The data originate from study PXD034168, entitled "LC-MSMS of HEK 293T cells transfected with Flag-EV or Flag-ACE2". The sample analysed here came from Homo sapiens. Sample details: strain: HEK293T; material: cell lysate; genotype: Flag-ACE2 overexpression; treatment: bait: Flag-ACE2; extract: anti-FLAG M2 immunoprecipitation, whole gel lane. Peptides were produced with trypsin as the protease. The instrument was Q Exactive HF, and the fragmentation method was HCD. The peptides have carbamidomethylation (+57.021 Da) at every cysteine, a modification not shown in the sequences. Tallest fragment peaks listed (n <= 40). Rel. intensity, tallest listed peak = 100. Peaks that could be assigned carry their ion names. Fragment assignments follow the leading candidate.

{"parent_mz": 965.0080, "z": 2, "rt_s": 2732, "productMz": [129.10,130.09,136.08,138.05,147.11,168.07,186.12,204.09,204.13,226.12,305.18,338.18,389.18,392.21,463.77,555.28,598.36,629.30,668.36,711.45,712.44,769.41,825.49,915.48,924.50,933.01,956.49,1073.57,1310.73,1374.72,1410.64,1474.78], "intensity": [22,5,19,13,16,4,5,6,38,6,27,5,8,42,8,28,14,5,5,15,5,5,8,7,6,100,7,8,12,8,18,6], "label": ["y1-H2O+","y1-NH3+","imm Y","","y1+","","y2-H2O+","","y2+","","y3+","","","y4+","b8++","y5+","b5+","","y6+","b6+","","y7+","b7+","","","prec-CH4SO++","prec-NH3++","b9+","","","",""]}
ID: RLNTILNTM(ox)STIYSTGK
ID confidence: 99%
Elemental formula: C82H141N23O28S
Precursor error: -1.2 ppm
Intensity explained: 77%
Bonds covered: 12 of 16
From protein: Angiotensin-converting enzyme 2 (ACE2, Q9BYF1)
Position in protein: 115-131
Protein's organism: Homo sapiens
Measured neutral mass: 1928.001 Da
Stretches of unproven order: R1-I5